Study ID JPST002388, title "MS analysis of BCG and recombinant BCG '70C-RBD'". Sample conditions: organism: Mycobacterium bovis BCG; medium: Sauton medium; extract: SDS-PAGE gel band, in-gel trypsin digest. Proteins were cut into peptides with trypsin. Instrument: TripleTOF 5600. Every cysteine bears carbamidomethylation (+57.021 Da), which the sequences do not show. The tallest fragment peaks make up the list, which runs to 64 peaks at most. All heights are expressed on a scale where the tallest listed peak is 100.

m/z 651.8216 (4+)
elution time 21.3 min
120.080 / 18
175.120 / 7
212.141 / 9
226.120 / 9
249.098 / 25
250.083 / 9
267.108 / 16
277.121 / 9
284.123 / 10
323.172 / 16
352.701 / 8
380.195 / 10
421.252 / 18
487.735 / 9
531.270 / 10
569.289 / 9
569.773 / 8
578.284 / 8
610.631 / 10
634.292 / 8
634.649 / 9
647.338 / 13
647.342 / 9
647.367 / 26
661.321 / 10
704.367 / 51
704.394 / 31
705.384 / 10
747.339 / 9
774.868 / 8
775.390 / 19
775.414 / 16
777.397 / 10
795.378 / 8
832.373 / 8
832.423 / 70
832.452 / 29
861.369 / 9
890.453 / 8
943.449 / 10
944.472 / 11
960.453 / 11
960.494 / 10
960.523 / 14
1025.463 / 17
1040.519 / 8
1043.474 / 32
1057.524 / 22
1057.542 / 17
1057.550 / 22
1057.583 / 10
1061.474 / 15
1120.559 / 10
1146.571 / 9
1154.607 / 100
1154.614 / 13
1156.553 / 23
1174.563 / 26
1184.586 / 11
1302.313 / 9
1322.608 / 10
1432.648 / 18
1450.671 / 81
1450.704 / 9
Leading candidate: EHPM(+15.99)HVGGLSLFEPPQGAGPEFVR
Conf.: high, 99%
Other possibilities: nothing close
Mods: oxidation on M4
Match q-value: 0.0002
Precursor neutral mass: 2603.257 Da
Order not shown by the fragments: E1-H2, P3-G8, P20-E21, F22-V23
Fragment matches:
120.080 Imm-F
175.120 y1
226.120 int(PQ)
249.098 b2-H2O
267.108 b2
284.123 int(GPE)
323.172 int(PPQ)
380.195 int(PPQG)
421.252 y3
487.735 b9^2+
569.289 y11-NH3^2+
610.631 b17^3+
647.342 y5
661.321 b12^2+
704.367 y6
775.414 y7
832.423 y8
861.369 b8
943.449 y9-NH3
960.494 y9
1040.519 y10-NH3
1043.474 b10-H2O
1057.542 y10
1061.474 b10
1146.571 a11
1154.607 y11
1156.553 b11-H2O
1174.563 b11
1432.648 b13-H2O
1450.671 b13